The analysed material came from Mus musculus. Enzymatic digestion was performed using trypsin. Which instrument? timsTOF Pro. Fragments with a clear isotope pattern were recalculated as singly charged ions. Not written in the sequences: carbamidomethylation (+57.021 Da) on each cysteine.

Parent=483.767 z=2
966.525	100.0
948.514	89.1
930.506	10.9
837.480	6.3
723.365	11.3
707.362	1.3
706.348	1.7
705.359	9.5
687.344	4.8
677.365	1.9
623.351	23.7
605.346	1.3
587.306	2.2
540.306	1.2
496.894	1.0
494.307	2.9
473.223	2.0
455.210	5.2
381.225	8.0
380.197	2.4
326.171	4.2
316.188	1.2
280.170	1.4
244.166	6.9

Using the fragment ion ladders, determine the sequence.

The precursor sits at m/z 483.767 with charge 2+, so the neutral mass is 965.519 Da.

y ions: C-terminus first, starting mass water plus a proton (19.018):
y2 244.166: +225.148 = a mass that would fit K + P
y3 381.225: +137.059 = H
y4 494.307: +113.082 = L/I
y5 623.351: +129.044 = E
y ion 837.480: +214.129 = a mass that would fit L/I + T
Last y ion to MH+: 129.05 = E

b-ion series, N-terminus onward, starting at 1.007 (a proton):
b ion 473.223: +472.216 = unidentified residues
b ion 723.365: +250.142 = a mass that would fit H + L/I
Remainder from the last b ion to MH+ minus water: 225.15 = a mass that would fit K + P

These steps get as far as E<gap 214.129>ELH<gap 225.148>, leaving the gaps open. L is written for L/I.

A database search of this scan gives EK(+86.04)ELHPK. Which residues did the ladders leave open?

214.129 Da is K(+86.04), whose residues add up to 214.132.
225.148 Da is PK, whose residues add up to 225.148.
Whole peptide: calculated 965.518 Da, measured 965.519.

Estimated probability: 0.90
Annotation: y2 at 244.166, a2 at 316.188, b2-18 at 326.171, y3 at 381.225, b3-18 at 455.210, b3 at 473.223, y4 at 494.307, y5 at 623.351, b5-18 at 705.359, b5 at 723.365, y6 at 837.480, precursor at 966.525